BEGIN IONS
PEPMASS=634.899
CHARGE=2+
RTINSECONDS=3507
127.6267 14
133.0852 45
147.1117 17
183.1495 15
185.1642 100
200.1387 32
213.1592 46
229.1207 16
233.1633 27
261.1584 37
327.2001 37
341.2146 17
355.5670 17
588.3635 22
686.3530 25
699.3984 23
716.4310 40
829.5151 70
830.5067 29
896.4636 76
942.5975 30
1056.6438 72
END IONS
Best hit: VLNLLQNLTLK, 0.99
Mods: none | Formula: C58H105N15O16 | Calculated mass: 1267.7864 Da | Bond coverage: 6 of 10 | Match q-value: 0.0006 | Source protein: S1 motif domain-containing protein (CELE_ZK973.1, Q9N4L5) | Protein positions: 646-656 | Protein's organism: Caenorhabditis elegans | Observed mass: 1267.783 Da
Labelled peaks: 147.1117: y1, 185.1642: a2, 213.1592: b2, 327.2001: b3, 588.3635: y5, 699.3984: y6-NH3, 716.4310: y6, 829.5151: y7, 942.5975: y8, 1056.6438: y9

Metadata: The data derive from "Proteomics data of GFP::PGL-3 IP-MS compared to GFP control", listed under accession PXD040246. The sample is from Caenorhabditis elegans. The protease used was trypsin. Fragment spectra were generated by HCD and measured on Orbitrap Exploris 480.